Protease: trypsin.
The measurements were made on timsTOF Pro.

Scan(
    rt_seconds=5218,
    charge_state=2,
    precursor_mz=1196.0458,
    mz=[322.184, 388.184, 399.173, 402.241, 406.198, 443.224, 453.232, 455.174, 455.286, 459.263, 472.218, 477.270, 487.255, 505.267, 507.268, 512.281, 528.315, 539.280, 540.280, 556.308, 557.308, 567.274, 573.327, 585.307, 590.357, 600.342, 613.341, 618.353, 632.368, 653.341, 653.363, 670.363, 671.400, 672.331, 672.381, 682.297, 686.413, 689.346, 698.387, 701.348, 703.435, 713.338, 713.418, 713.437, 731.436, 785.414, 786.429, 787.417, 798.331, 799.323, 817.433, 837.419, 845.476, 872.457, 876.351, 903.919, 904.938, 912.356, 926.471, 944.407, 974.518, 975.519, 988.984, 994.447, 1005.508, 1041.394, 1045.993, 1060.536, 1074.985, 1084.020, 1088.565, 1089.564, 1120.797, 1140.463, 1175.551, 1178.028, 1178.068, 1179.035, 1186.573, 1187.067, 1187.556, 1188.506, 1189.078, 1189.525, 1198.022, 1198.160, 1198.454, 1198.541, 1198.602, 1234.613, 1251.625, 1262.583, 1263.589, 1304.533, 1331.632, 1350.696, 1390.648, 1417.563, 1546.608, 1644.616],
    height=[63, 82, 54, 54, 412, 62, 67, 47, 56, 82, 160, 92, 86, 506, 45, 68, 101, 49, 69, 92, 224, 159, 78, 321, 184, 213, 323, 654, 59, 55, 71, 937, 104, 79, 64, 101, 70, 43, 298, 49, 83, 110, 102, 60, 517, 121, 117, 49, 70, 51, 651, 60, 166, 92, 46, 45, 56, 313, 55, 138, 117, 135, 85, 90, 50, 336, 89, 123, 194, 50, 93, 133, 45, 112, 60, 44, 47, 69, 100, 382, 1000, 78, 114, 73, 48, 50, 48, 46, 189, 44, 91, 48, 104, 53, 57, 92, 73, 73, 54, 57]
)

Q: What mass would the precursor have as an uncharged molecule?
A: It comes to 2390.077 Da, via (m/z − 1.00728) × 2.

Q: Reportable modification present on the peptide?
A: None to report.

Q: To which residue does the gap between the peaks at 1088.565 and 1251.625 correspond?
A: Peak-to-peak difference 163.060; matches tyrosine (Y), residue mass 163.063.

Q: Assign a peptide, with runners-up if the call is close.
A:
1) ELYVLLNENYVEDDDNMFR, probability 0.99

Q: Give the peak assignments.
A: y2 322.18; y3 453.23; y4 567.27; y5 682.30; y7 912.36; y8 1041.39; y9 1140.46; y11 1417.56; y12 1546.61; y17 2+ 1074.99; b3 406.20; b4 505.27; b5 618.35; b6 731.44; b7 845.48; b8 974.52; b9 1088.57; b10 1251.63; b11 1350.70; b3-H2O 388.18; b4-H2O 487.26; b5-H2O 600.34; b6-H2O 713.42; b10-NH3 1234.61; a4 477.27; a5 590.36; a6 703.44; b8 13C 975.52
Probably co-isolated: WIDGILSSQQSDGWFGPNNLR (2+, m/z 1195.58): b4 472.22; b5 585.31; y5 613.34; y6 670.36; b6 698.39; b7 785.41; y7 817.43; b8 872.46; y9 1060.54; y12 1390.65